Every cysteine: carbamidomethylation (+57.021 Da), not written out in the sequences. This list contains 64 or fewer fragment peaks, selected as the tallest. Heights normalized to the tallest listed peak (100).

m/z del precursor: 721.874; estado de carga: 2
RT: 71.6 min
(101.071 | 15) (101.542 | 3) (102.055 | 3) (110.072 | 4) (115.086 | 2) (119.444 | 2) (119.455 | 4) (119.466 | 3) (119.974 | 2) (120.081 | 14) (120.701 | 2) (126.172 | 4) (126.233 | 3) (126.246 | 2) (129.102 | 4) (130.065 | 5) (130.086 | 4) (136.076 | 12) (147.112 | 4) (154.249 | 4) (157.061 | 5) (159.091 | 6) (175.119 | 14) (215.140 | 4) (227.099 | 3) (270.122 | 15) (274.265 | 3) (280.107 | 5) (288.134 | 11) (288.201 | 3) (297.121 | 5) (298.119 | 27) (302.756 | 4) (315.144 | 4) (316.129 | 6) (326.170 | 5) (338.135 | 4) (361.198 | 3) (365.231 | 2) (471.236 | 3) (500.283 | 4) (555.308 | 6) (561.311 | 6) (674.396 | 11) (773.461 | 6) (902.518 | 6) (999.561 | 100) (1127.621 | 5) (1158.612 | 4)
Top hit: EWQPEVLSIWR
Probability: 99%
Modifications: none; Molecular formula: C68H99N17O18; Explained intensity: 63%; Bonds covered: 8 of 10; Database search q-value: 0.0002; Protein: Eukaryotic translation initiation factor 4G2, isoform A (eIF4G2, Q9VCH1); Taxon: Drosophila melanogaster; Observed mass: 1441.733 Da; Stretches of unproven order: E1-W2, S8-I9
Labelled peaks: 175.119: y1; 361.198: y2; 561.311: y4; 674.396: y5; 773.461: y6; 902.518: y7; 999.561: y8; 500.283: y8^2; 1127.621: y9; 316.129: b2; 555.308: y9-H2O^2; 298.119: b2-H2O; 102.055: a1; 288.134: a2; 315.144: int WQ; 326.170: int PEV; 101.071: imm(Q); 159.091: imm(W)

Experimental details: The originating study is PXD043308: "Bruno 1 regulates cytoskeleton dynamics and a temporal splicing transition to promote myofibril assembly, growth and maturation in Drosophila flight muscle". The sample was sourced from Drosophila melanogaster. The sample: material: flight muscle. Proteins were subjected to digestion with trypsin. MS/MS on Q Exactive HF, fragmentation by HCD.